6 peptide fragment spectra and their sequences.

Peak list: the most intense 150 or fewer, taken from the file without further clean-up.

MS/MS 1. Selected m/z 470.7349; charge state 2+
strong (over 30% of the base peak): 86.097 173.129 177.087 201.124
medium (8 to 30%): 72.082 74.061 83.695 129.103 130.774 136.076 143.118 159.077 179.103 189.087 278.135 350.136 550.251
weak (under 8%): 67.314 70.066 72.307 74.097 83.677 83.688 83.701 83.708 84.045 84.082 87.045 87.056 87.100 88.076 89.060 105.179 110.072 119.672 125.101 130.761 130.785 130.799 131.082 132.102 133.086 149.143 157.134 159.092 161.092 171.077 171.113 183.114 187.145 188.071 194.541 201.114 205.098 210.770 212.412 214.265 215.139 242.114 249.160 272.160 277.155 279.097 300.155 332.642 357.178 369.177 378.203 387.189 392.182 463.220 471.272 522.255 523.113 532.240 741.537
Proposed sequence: SLADYLTSA
Confidence: 99%
Not ruled out: n/a
Calculated monoisotopic mass: 939.4549 Da
Share of listed intensity explained: 67%
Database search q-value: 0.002
Marked peaks: 74.061 T immonium, 86.097 L/I immonium, 87.100 L/I immonium iso1, 136.076 Y immonium, 159.077 y_2-H2O, 161.092 internal TS-CO, 171.077 internal TS-H2O, 173.129 a_2, 177.087 y_2, 183.114 b_2-H2O, 187.145 internal LT-CO, 189.087 internal TS, 201.124 b_2, 215.139 internal LT, 249.160 internal YL-CO, 272.160 b_3, 277.155 internal YL, 278.135 y_3, 279.097 internal DY, 300.155 internal LAD, 350.136 internal ADY, 369.177 b_4-H2O, 378.203 internal YLT, 387.189 b_4, 392.182 internal DYL, 463.220 internal LADY, 522.255 a_5, 532.240 b_5-H2O, 550.251 b_5

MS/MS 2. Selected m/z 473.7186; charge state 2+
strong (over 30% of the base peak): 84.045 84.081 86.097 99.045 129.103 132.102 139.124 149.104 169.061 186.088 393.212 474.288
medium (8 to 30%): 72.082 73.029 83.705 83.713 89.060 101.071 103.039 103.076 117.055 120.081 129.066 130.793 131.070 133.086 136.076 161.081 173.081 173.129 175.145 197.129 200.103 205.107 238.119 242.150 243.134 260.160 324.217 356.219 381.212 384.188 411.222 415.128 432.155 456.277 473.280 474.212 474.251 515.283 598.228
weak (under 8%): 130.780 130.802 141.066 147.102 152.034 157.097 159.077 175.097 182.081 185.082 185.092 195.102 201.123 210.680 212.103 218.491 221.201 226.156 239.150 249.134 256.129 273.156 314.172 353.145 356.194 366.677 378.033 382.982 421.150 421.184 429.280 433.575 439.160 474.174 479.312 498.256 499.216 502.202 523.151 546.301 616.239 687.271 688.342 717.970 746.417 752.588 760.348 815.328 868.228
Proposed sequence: GQMDPSAQI
Confidence: 99%
Not ruled out: n/a
Calculated monoisotopic mass: 945.4226 Da
Share of listed intensity explained: 35%
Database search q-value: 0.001
Marked peaks: 84.045 Q-NH3 immonium, 86.097 L/I immonium, 101.071 Q immonium, 132.102 y_1, 169.061 b_2-NH3, 186.088 b_2, 238.119 internal PSA-H2O, 242.150 y_2-H2O, 243.134 y_2-NH3, 256.129 internal PSA, 260.160 y_2, 314.172 y_3-NH3, 384.188 internal PSAQ, 415.128 b_4-NH3, 432.155 b_4, 498.256 y_5-NH3, 515.283 y_5, 598.228 b_6-H2O, 616.239 b_6, 687.271 b_7, 815.328 b_8

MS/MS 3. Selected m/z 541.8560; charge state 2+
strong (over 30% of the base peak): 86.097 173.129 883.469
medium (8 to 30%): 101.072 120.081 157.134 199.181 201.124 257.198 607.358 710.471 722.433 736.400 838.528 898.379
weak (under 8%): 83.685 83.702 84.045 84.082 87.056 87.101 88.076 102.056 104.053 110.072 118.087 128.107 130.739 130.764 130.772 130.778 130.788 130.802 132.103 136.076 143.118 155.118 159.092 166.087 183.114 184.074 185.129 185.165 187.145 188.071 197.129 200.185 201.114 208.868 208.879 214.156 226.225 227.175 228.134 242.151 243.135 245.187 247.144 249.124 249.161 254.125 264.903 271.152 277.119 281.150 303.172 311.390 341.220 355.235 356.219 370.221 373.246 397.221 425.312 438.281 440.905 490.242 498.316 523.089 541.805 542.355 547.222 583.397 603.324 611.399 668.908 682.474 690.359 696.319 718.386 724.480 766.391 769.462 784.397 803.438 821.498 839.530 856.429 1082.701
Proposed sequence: NRVKIVQLL
Confidence: 99%
Not ruled out: n/a
Calculated monoisotopic mass: 1081.6972 Da
Share of listed intensity explained: 25%
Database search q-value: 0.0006
Marked peaks: 84.045 Q-NH3 immonium, 84.082 K-NH3 immonium, 86.097 L/I immonium, 87.056 a_1, 87.101 L/I immonium iso1, 101.072 Q immonium, 132.103 y_1, 227.175 y_2-H2O, 245.187 y_2, 254.125 b_2-NH3, 271.152 b_2, 355.235 y_3-H2O, 356.219 y_3-NH3, 370.221 b_3, 373.246 y_3, 498.316 b_4, 611.399 b_5, 682.474 a_6, 710.471 b_6, 821.498 b_7-NH3, 838.528 b_7, 839.530 b_7 iso1, 1082.701 prec

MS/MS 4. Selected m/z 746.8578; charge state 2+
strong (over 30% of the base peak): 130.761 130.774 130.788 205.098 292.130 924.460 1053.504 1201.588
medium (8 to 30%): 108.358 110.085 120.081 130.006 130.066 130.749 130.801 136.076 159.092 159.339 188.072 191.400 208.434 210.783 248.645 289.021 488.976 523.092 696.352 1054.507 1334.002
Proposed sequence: [-17.0265]-QTVQEDLRTFSW
Confidence: 90%
Not ruled out: n/a
Calculated monoisotopic mass: 1491.6994 Da
Share of listed intensity explained: 38%
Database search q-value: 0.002
Marked peaks: 120.081 F immonium, 159.092 W immonium, 205.098 y_1, 292.130 y_2, 696.352 y_5, 924.460 y_7, 1053.504 y_8, 1054.507 y_8 iso1, 1201.588 b_10

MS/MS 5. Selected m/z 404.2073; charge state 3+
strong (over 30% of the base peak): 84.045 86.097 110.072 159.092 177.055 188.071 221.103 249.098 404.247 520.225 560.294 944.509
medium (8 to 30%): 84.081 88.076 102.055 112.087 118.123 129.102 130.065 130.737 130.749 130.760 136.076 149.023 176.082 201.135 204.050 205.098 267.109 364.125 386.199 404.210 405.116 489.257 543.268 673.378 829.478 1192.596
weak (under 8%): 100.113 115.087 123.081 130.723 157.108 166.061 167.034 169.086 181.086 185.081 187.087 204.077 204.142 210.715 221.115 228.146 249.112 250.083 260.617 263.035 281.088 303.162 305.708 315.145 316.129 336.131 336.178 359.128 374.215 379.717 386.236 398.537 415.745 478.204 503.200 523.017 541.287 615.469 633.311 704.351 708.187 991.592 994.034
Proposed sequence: EHDRIARQW
Confidence: 99%
Not ruled out: n/a
Calculated monoisotopic mass: 1209.6003 Da
Share of listed intensity explained: 49%
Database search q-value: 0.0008
Marked peaks: 84.045 E-H2O immonium, 86.097 L/I immonium, 102.055 a_1, 110.072 H immonium, 112.087 R-NH3 immonium, 159.092 W immonium, 187.087 y_1-H2O, 205.098 y_1, 228.146 internal AR, 249.098 b_2-H2O, 260.617 b_4-H2O++, 267.109 b_2, 315.145 y_2-H2O, 316.129 y_2-NH3, 364.125 b_3-H2O, 404.210 prec+++, 489.257 y_3, 520.225 b_4-H2O, 541.287 y_8++, 543.268 y_4-NH3, 560.294 y_4, 633.311 b_5-H2O, 673.378 y_5, 704.351 b_6-H2O, 829.478 y_6, 944.509 y_7

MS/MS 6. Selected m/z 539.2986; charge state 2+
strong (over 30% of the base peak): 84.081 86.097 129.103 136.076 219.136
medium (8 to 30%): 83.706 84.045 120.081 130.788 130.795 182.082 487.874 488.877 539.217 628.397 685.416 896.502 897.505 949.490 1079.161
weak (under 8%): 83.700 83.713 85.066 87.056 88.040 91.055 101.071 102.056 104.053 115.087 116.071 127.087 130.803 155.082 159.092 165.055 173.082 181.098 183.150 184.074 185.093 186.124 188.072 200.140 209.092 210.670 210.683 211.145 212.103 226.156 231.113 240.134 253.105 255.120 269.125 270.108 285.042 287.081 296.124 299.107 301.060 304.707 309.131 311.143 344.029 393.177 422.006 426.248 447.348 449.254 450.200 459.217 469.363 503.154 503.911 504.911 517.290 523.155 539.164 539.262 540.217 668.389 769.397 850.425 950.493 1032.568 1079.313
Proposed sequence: KVRIMGPNY
Confidence: 99%
Not ruled out: n/a
Calculated monoisotopic mass: 1076.5801 Da
Share of listed intensity explained: 41%
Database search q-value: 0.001
Marked peaks: 84.081 K-NH3 immonium, 86.097 L/I immonium, 87.056 N immonium, 104.053 M immonium, 136.076 Y immonium, 182.082 y_1, 211.145 b_2-NH3, 269.125 internal GPN, 296.124 y_2, 393.177 y_3, 450.200 y_4, 628.397 b_5, 668.389 b_6-NH3, 685.416 b_6, 850.425 y_7, 896.502 b_8, 897.505 b_8 iso1, 949.490 y_8, 950.493 y_8 iso1

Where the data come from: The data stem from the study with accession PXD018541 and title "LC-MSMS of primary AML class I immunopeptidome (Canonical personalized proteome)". Species: Homo sapiens. Note that the peptides were measured with no protease digestion. The measurements were made on Q Exactive HF.